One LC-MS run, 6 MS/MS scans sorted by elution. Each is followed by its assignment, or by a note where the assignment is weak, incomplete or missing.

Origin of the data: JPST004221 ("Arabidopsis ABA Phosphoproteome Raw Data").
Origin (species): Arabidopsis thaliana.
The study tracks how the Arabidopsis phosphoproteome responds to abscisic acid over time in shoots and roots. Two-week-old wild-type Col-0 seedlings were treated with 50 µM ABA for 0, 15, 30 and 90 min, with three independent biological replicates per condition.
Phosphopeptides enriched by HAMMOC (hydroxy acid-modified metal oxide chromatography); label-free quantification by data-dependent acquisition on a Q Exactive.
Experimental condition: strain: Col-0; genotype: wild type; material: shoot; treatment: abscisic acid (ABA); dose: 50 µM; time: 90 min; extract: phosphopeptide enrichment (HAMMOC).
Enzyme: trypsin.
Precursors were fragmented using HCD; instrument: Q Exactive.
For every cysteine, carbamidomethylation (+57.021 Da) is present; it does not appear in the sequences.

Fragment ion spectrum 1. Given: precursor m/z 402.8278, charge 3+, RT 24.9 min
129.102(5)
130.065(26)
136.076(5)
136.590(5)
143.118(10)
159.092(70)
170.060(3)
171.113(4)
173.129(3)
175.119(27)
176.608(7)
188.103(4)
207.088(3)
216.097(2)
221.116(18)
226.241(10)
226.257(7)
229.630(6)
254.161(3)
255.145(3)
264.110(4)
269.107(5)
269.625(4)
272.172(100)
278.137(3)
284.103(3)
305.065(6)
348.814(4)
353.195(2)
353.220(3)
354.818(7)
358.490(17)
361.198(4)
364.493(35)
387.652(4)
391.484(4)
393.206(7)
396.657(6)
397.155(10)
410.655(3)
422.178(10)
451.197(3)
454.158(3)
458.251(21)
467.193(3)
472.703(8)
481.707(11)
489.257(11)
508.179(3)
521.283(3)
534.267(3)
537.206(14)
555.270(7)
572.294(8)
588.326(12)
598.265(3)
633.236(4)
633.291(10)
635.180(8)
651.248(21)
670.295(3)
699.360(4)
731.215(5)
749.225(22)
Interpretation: S(+79.97)HGTGDNWPR - 0.98
Fragment matches: y2 at 272.172, immonium W at 159.092, y1 at 175.119, b7 at 749.225, y3 at 458.251, b7-H3PO4 at 651.248, y3-NH3++ at 221.116, b6-H3PO4 at 537.206, parent-NH3+++ at 397.155, b5-H3PO4 at 422.178, y4 at 572.294, b6 at 635.180, y4-NH3 at 555.270, b2 at 305.065, y3++ at 229.630, b6-H3PO4++ at 269.107, y2++ at 136.590, b7-H2O at 731.215, b3-H3PO4 at 264.110, y4-NH3++ at 278.137, b2-H3PO4 at 207.088, y2-NH3 at 255.145, y5-NH3 at 670.295, y2-H2O at 254.161, internal GTG at 216.097

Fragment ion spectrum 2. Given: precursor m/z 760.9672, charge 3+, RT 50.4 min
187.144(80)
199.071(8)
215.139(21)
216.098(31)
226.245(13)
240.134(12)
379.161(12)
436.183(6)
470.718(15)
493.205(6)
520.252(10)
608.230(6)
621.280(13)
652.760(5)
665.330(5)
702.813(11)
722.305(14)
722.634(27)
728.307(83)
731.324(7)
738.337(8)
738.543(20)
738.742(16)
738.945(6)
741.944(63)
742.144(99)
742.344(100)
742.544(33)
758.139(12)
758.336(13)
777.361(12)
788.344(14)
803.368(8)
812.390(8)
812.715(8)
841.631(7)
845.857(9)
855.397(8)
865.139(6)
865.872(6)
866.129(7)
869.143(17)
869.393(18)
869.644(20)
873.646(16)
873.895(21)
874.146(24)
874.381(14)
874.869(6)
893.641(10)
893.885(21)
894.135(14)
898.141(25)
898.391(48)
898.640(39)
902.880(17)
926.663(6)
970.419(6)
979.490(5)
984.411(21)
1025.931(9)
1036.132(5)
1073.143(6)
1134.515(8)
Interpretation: KPGSDNGFHVSDYGNN(+0.98)GGY(+79.97)TN - 0.65
Fragment matches: parent-H3PO4+++ at 728.307, y2-H2O at 216.098, b18++ at 902.880, b9++ at 470.718, b15++ at 788.344, b12++ at 621.280, b13++ at 702.813, b10++ at 520.252, b16++ at 845.857, b8 at 803.368, b14++ at 731.324

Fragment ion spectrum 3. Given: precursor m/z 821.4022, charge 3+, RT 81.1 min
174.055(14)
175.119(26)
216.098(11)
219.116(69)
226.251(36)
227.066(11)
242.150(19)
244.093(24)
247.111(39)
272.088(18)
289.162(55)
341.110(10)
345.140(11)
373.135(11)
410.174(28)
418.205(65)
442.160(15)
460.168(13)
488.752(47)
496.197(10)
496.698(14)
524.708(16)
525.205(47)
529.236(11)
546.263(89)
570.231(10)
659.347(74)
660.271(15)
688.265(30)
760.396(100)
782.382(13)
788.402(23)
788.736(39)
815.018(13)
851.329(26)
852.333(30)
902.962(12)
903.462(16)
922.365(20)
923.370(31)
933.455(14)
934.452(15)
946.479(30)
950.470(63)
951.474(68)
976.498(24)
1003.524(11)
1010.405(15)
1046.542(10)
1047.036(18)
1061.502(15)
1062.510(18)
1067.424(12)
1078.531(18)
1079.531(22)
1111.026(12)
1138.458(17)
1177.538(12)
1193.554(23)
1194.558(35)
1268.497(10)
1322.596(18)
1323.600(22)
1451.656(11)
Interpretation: LQT(+79.97)FSSFQKPLEPPNNNAPPR - 0.35 / LQTFS(+79.97)SFQKPLEPPNNNAPPR - 0.20
Localization is not certain.
Fragment matches (first sequence): y9++ at 488.752, parent-H3PO4+++ at 788.736, y1 at 175.119, y9 at 976.498, b2 at 242.150, b19-H3PO4++ at 1047.036, y16++ at 903.462, y19++ at 1111.026, b4 at 570.231

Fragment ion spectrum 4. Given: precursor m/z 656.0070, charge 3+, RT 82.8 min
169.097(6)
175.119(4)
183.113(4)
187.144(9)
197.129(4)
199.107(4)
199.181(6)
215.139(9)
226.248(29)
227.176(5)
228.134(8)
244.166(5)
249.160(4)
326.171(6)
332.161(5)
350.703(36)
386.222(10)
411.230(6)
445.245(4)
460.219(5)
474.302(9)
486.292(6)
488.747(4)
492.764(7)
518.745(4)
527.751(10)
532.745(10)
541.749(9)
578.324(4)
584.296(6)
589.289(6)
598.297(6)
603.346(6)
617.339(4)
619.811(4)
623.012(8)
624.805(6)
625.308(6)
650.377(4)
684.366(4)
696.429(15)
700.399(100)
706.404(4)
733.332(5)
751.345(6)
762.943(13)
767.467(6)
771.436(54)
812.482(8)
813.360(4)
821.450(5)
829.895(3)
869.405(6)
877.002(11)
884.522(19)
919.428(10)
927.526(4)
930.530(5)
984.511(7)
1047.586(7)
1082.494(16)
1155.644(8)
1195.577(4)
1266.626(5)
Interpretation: PKS(+79.97)TVGTPAYIAPEVLSR - 0.35 / PKSTVGT(+79.97)PAYIAPEVLSR - 0.30 / PKST(+79.97)VGTPAYIAPEVLSR - 0.20
Localization is not certain.
Fragment matches (first sequence): y6 at 700.399, y7 at 771.436, y6++ at 350.703, y8 at 884.522, b10 at 1082.494, b10-H2O++ at 532.745, b9 at 919.428, y7++ at 386.222, y4 at 474.302, b10++ at 541.749, b10-H3PO4++ at 492.764, b10-H3PO4 at 984.511, y9 at 1047.586, internal PA at 169.097, b7 at 751.345, internal PEV at 326.171, b11-H2O++ at 589.289, b11++ at 598.297, b12-H2O++ M+1 at 625.308, b9-H3PO4++ at 411.230, y5 at 603.346, b12-H2O++ at 624.805, internal PAY at 332.161, b7-H2O at 733.332, b9++ at 460.219, b9-H3PO4 at 821.450, y1 at 175.119, internal TP at 199.107, b11 at 1195.577, internal PAYI at 445.245

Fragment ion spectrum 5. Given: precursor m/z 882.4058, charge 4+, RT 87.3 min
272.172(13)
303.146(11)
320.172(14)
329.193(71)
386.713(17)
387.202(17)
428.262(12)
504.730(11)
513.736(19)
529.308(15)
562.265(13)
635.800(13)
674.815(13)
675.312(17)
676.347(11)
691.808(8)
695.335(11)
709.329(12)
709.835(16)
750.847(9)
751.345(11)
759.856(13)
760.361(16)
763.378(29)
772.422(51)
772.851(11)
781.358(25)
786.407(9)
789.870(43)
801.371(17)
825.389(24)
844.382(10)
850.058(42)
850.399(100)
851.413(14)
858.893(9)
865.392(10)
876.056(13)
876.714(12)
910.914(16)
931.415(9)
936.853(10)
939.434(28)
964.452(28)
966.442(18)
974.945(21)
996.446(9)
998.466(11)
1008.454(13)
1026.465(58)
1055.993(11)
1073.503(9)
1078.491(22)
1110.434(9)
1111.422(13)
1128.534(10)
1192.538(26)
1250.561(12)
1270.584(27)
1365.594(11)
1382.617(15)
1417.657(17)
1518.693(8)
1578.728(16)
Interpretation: YRPASSYNSPFFTTNSGAPVW(+3.99)NNNSSM(+15.99)TVGPR - 0.90
Fragment matches: y8 at 850.399, y3 at 329.193, b9 at 1026.465, y14++ at 789.870, y7 at 763.378, y9 at 964.452, b8 at 939.434, b11 at 1270.584, y11 at 1192.538, y14-NH3++ at 781.358, b7 at 825.389, y10 at 1078.491, b18++ at 974.945, b9++ at 513.736, b18-NH3++ at 966.442, internal PVW(+3.99) at 387.202, b14-H2O++ at 801.371, b12 at 1417.657, b16++ at 910.914, b12++ M+1 at 709.835, b13++ M+1 at 760.361, y14 at 1578.728, y5 at 529.308, y12 at 1382.617, b2 at 320.172, y2 at 272.172, b13++ at 759.856, b11++ at 635.800, b9-H2O at 1008.454, b10++ at 562.265, b12++ at 709.329, y4 at 428.262, y6 at 676.347, b9-H2O++ at 504.730, b2-NH3 at 303.146, b13-NH3++ at 751.345, a9 at 998.466, y12-NH3 at 1365.594, y11-CH4SO at 1128.534, b15-NH3++ at 858.893, b13-H2O++ at 750.847, y8-CH4SO at 786.407, y19-NH3++ at 996.446, y12++ at 691.808, b13 at 1518.693

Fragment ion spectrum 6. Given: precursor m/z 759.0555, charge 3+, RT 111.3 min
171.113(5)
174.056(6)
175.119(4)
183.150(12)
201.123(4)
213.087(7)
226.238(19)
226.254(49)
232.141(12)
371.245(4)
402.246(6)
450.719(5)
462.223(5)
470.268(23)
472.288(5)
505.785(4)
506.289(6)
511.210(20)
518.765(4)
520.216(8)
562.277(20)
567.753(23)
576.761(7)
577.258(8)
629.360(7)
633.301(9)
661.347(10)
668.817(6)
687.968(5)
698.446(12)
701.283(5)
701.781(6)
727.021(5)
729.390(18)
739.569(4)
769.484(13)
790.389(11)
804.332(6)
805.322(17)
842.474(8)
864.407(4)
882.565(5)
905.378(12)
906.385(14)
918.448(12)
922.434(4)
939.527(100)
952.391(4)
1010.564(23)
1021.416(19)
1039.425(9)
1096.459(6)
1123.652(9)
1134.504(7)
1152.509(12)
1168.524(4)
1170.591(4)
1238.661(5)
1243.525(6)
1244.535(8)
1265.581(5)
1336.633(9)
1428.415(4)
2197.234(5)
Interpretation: SVHGSS(+79.97)AVFSLLAPIGEATPVR - 0.45 / SVHGS(+79.97)SAVFSLLAPIGEATPVR - 0.40 / S(+79.97)VHGSSAVFSLLAPIGEATPVR - 0.15
Localization is not certain.
Fragment matches (first sequence): y9 at 939.527, y9++ at 470.268, y10 at 1010.564, b11-H2O++ at 567.753, b10-H2O++ at 511.210, b10-H2O at 1021.416, y7 at 729.390, b8 at 805.322, b11 at 1152.509, y11 at 1123.652, b10 at 1039.425, b12++ at 633.301, b13 at 1336.633, y8 at 842.474, b11++ M+1 at 577.258, b10++ at 520.216, b11-H2O at 1134.504, b11++ at 576.761, b13++ at 668.817, b13-H3PO4 at 1238.661, y4 at 472.288, internal AV at 171.113, internal SL at 201.123, b9 at 952.391, y10++ at 505.785, y1 at 175.119, y3 at 371.245